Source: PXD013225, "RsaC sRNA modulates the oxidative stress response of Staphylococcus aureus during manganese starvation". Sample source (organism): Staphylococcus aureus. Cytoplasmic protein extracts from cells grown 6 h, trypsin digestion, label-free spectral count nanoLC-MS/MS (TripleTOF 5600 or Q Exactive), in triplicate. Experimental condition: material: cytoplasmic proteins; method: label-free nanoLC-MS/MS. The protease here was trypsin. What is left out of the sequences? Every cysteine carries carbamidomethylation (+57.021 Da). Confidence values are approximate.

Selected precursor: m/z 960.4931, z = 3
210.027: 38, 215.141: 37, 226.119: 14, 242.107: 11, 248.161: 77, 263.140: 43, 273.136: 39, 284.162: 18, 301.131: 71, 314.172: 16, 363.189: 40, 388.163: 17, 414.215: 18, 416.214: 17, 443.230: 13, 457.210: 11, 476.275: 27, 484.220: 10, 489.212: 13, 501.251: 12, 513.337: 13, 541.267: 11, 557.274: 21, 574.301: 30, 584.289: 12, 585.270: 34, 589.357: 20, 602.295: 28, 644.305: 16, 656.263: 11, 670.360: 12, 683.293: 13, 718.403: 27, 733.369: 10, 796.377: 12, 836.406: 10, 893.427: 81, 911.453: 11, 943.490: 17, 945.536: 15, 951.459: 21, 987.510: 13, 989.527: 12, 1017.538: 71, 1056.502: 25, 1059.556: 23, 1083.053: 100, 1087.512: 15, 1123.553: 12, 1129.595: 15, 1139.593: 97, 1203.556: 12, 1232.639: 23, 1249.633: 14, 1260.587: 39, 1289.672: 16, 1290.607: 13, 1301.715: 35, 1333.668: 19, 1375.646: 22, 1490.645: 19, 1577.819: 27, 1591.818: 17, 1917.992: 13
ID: LTSNWLMGGVNEYLNKNQVELLDTK
Conf.: confident
Modified residues: none; Chemical formula: C127H203N33O41S; Monoisotopic mass: 2878.4535 Da; Precursor mass error: +1.4 ppm; Backbone bonds with an ion: 14 of 24; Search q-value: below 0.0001; Stretches of unproven order: L1-T2, G8-L14, N15-K16, Q18-V19, T24-K25
Peak labels: 215.141 = b2 | 248.161 = y2 | 273.136 = int. NW-CO | 284.162 = b3-H2O | 301.131 = int. NW | 363.189 = y3 | 388.163 = int. SNW | 414.215 = int. NWL | 416.214 = b4 | 476.275 = y4 | 489.212 = int. TSNW | 501.251 = int. SNWL | 574.301 = a5 | 584.289 = b5-H2O | 585.270 = b5-NH3 | 589.357 = y5 | 602.295 = b5 | 718.403 = y6 | 945.536 = y8 | 1017.538 = y18++ | 1059.556 = y9 | 1083.053 = y19++ | 1139.593 = y20++ | 1232.639 = y21++ | 1289.672 = y22++ | 1301.715 = y11